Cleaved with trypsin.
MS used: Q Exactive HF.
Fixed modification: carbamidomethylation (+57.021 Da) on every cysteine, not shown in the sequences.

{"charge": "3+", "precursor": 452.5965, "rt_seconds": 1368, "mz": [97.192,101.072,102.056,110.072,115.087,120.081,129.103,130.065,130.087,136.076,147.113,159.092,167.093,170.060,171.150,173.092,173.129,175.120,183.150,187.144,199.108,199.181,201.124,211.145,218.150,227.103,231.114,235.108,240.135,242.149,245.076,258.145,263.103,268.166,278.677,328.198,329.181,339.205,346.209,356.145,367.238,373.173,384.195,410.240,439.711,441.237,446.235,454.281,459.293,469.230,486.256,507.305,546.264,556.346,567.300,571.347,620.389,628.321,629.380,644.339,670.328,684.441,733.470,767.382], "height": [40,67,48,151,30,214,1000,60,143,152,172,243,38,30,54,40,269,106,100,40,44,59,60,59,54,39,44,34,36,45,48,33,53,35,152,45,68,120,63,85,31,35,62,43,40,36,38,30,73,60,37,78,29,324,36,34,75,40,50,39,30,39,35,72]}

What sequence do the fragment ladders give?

The 3+ precursor at m/z 452.5965 corresponds to a neutral mass of 1354.768 Da.

Series: y; read from: C-terminus; start: water plus a proton (19.018):
y1 147.113: +128.095 = K
y2 218.150: +71.037 = A
y3 346.209: +128.059 = Q
y4 459.293: +113.084 = L/I
y5 556.346: +97.053 = P
y6 684.441: +128.095 = K
Subtract the last y ion from the whole peptide (MH+): 671.33 = an unresolved gap

We read the b series from the N-terminus, starting from a proton (1.007):
b2 258.145: +257.138 = maybe E + K, or R + T; order not shown
b3 373.173: +115.028 = D
b4 486.256: +113.083 = L/I

The complement of y 684.441 lies 186.09 from b 486.256: W

Reading, N- to C-terminus: [257.138 Da]DLWKPLQAK (unresolved stretches are given as masses). Each L may be isoleucine.

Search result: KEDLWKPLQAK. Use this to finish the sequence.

KE weighs 257.138, for the gap of 257.138.
Total: 1354.761 Da calculated, 1354.768 Da from the precursor.

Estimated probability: 99%
Assigned peaks: 147.113 y1, 218.150 y2, 346.209 y3, 459.293 y4, 556.346 y5, 278.677 y5^2, 684.441 y6, 258.145 b2, 373.173 b3, 486.256 b4, 129.103 y1-18, 130.087 y1-17, 201.124 y2-17, 328.198 y3-18, 329.181 y3-17, 240.135 b2-18, 356.145 b3-17, 469.230 b4-17, 339.205 int. PLQ, 410.240 int. PLQA, 101.072 imm Q, 102.056 imm E, 159.092 imm W